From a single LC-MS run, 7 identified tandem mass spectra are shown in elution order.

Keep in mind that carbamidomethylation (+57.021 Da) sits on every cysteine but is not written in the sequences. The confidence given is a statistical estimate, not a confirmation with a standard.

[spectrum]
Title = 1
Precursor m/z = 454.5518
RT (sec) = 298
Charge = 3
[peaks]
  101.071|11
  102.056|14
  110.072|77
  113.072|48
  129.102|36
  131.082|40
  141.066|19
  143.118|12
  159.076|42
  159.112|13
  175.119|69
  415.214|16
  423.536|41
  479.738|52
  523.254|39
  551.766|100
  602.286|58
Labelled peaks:
ion	m/z
E immonium	102.056
a2	131.082
b2-H2O	141.066
b2	159.076
y1	175.119
y8^2	415.214
y9^2	479.738
y10^2	523.254
y11^2	551.766
y12^2	602.286
Top hit: GTTGSEAGARPSDR
Confidence: 0.90
Calculated mass: 1360.6331 Da
Measured neutral mass: 1360.634 Da
Residues the ladder does not order: G1-T2, A7-D13

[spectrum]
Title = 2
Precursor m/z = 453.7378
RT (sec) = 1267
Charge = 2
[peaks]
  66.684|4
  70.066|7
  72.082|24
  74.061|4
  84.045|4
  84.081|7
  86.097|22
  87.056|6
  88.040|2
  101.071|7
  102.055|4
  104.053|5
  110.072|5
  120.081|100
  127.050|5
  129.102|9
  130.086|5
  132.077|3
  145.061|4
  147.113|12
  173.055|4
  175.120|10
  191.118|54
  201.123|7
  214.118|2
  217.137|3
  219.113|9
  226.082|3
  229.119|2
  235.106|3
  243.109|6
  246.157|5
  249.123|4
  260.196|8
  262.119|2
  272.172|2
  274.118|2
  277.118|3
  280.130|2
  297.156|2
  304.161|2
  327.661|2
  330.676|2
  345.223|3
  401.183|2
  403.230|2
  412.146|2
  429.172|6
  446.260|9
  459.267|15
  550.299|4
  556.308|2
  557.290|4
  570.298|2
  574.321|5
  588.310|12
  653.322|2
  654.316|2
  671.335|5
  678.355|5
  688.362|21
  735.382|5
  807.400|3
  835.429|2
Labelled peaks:
ion	m/z
E-H2O immonium	84.045
K-NH3 immonium	84.081
L/I immonium	86.097
N immonium	87.056
Q immonium	101.071
E immonium	102.055
F immonium	120.081
y1-H2O	129.102
y1-NH3	130.086
y1	147.113
a2	191.118
b2	219.113
internal NQ	243.109
y2	260.196
internal FN	262.119
internal NQGE	429.172
y4	446.260
y5-H2O	556.308
y5-NH3	557.290
y5	574.321
y6-NH3	671.335
y6	688.362
y7	835.429
Top hit: AFNQGELK
Confidence: 0.99
Calculated mass: 905.4607 Da
Measured neutral mass: 905.461 Da
Residues the ladder does not order: G5-E6
Apparently also in the isolation window: GDFENVAR (2+, m/z 454.22): b2 173.055, y1 175.120, y2 246.157, y3 345.223, y4 459.267, y5 588.310, y6 735.382

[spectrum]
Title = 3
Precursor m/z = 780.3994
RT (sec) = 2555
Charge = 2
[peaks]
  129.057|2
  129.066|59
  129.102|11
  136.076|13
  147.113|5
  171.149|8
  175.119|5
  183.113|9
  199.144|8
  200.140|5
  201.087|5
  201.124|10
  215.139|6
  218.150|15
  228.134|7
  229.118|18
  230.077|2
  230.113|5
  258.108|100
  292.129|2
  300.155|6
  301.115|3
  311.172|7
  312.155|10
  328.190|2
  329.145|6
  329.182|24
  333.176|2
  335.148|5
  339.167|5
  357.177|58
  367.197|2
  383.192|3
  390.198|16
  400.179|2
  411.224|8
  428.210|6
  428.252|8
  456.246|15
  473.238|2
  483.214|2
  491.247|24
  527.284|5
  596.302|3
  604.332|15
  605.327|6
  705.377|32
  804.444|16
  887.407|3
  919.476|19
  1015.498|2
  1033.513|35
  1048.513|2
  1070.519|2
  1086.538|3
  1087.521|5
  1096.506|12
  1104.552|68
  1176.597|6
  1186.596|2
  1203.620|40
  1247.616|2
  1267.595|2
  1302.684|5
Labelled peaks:
ion	m/z
b2	129.066
y1-H2O	129.102
y1	147.113
internal VV-CO	171.149
internal VV	199.144
y2-H2O	200.140
internal AE	201.087
y2-NH3	201.124
internal TL	215.139
y2	218.150
internal EV	229.118
internal ND	230.077
a3	230.113
b3	258.108
internal AEV	300.155
internal AND	301.115
internal EVV	328.190
internal NDV	329.145
a4	329.182
y3	333.176
b4-H2O	339.167
b4	357.177
y4	390.198
internal VAND	400.179
a5	428.252
b5	456.246
y5-H2O	473.238
y5	491.247
b6	527.284
y6	604.332
y7	705.377
y8	804.444
y9	919.476
y10-H2O	1015.498
y10	1033.513
y11-H2O	1086.538
y11-NH3	1087.521
y11	1104.552
y12-NH3	1186.596
y12	1203.620
y13	1302.684
Top hit: GAEVVANDVTLTGDAK
Confidence: 0.99
Calculated mass: 1558.7839 Da
Measured neutral mass: 1558.784 Da
Residues the ladder does not order: G1-A2

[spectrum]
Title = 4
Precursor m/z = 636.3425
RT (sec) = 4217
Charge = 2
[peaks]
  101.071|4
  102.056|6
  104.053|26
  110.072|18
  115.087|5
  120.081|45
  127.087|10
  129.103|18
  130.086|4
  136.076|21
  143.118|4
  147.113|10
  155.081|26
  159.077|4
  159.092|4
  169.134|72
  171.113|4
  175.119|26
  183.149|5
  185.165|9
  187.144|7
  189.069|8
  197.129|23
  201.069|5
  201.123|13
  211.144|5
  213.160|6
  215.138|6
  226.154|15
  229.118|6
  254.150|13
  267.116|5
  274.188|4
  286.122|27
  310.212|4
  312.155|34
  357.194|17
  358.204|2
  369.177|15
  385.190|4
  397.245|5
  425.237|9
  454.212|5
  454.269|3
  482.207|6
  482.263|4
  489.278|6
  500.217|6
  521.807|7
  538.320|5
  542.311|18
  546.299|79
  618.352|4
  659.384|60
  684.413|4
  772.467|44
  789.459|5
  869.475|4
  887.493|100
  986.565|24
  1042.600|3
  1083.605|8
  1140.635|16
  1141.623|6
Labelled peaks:
ion	m/z
M immonium	104.053
internal GP-CO	127.087
internal LG-CO	143.118
internal GP	155.081
internal PV-CO	169.134
internal LG	171.113
y1	175.119
b2	189.069
internal PV	197.129
internal TV	201.123
internal DL	229.118
internal GPV	254.150
y2	274.188
b3	286.122
internal PVD	312.155
a4	357.194
internal GPVD	369.177
b4	385.190
internal PVDL	425.237
b5-H2O	482.207
y4	489.278
b5	500.217
internal PVDLL	538.320
y10^2	542.311
y5	546.299
y6	659.384
y7	772.467
y8	887.493
y9	986.565
y11	1140.635
Top hit: MGPVDLLGNTVR
Confidence: 0.99
Calculated mass: 1270.6704 Da
Measured neutral mass: 1270.670 Da
Residues the ladder does not order: N9-T10

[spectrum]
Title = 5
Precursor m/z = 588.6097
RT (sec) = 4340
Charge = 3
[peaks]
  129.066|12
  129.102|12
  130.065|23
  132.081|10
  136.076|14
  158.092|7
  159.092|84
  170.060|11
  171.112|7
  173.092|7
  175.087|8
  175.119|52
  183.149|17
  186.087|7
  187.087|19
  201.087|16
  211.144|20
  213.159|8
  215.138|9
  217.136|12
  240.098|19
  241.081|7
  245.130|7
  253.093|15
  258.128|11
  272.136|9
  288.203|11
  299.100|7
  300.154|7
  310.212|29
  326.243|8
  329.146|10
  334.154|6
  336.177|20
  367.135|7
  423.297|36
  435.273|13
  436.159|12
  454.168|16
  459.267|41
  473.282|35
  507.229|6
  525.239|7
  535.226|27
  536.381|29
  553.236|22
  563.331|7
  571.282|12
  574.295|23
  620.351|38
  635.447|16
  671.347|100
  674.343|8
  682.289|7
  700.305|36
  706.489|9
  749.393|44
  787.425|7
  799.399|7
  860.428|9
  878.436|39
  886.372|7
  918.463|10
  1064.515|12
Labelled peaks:
ion	m/z
y1-NH3	158.092
W immonium	159.092
y1	175.119
internal GQ	186.087
b2	253.093
y2	288.203
internal FW	334.154
b3	367.135
y3	435.273
b4-H2O	436.159
b4	454.168
a5	525.239
b5-H2O	535.226
b5	553.236
y4	563.331
y5	620.351
b6-H2O	682.289
b6	700.305
y6	749.393
y7-H2O	860.428
y7	878.436
y8	1064.515
Top hit: HDNSVFWEEGQFLR
Confidence: 0.99
Calculated mass: 1762.8063 Da
Measured neutral mass: 1762.807 Da
Residues the ladder does not order: H1-D2
Apparently also in the isolation window: PIVLIVAEQQPDGNLR (3+, m/z 588.00): b2 211.144, b3 310.212, b4 423.297, y4 459.267, b5 536.381, y5 574.295, b6 635.447, y6 671.347, b7 706.489

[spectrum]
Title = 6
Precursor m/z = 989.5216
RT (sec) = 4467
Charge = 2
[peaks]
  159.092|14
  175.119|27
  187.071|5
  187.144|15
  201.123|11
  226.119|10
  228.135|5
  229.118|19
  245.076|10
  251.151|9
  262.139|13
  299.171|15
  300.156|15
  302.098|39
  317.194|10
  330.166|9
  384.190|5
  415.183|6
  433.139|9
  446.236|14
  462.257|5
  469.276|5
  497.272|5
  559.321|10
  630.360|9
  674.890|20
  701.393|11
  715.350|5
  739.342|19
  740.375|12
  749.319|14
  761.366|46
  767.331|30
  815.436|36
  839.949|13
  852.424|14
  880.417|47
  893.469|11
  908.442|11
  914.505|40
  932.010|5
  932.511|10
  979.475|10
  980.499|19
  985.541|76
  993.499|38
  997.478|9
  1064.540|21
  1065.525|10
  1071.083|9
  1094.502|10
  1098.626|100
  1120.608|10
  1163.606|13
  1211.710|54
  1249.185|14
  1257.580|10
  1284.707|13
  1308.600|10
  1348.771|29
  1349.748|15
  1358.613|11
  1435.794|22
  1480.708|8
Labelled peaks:
ion	m/z
y1	175.119
internal AD	187.071
a2	201.123
b2	229.118
internal HL	251.151
b3	300.156
y3	317.194
b4	415.183
y4	446.236
y5	559.321
y6	630.360
y13^2	674.890
y7	701.393
a7	739.342
b7-H2O	749.319
b7	767.331
y8	815.436
y16^2	839.949
a8	852.424
b8	880.417
b18-H2O^2	893.469
y9	914.505
y18^2	932.010
y18^2 13C	932.511
y10	985.541
b9	993.499
b10	1064.540
y11	1098.626
b11	1163.606
y12	1211.710
y13	1348.771
y14	1435.794
Top hit: DLADQSHLLAVNAAIEAAR
Confidence: 0.99
Calculated mass: 1977.0280 Da
Measured neutral mass: 1977.029 Da
Residues the ladder does not order: none

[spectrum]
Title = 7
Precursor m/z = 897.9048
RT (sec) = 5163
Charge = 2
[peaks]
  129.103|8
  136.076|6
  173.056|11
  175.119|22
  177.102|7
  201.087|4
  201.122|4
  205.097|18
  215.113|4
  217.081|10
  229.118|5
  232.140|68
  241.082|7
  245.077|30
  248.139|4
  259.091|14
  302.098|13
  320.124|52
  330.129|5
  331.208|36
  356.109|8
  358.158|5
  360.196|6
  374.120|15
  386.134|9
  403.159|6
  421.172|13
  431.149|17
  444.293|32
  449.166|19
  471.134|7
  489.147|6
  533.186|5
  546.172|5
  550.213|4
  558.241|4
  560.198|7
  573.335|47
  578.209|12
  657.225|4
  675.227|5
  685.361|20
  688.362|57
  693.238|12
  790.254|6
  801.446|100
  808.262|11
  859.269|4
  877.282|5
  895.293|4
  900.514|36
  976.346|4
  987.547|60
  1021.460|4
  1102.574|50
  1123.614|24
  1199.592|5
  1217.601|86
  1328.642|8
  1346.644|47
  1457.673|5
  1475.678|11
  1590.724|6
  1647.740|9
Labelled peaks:
ion	m/z
internal GD	173.056
y1	175.119
a2	177.102
internal LD-CO	201.122
b2	205.097
y2-NH3	215.113
internal DE-CO	217.081
internal LD	229.118
y2	232.140
internal EE-H2O	241.082
internal DE	245.077
internal EE	259.091
internal GDE	302.098
b3	320.124
y3	331.208
internal DEE-H2O	356.109
internal LDE	358.158
internal DEE	374.120
a4	421.172
y4	444.293
b4	449.166
internal DEED	489.147
a5	550.213
b5-H2O	560.198
y5	573.335
b5	578.209
b6-H2O	675.227
y6	688.362
b6	693.238
b7-H2O	790.254
y7	801.446
b7	808.262
b8-H2O	877.282
b8	895.293
y8	900.514
b9-H2O	976.346
y9	987.547
y10	1102.574
y11-H2O	1199.592
y11	1217.601
y12-H2O	1328.642
y12	1346.644
y13-H2O	1457.673
y13	1475.678
y14	1590.724
y15	1647.740
Top hit: FGDEEDDSVLDELVGR
Confidence: 0.99
Calculated mass: 1793.7956 Da
Measured neutral mass: 1793.795 Da
Residues the ladder does not order: none

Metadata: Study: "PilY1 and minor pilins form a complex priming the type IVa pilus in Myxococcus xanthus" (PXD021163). The biological material was derived from Myxococcus xanthus DK 1622. Sample conditions: strain: DK1622 derivative. Enzyme used for proteolysis: trypsin. Acquired on Q Exactive.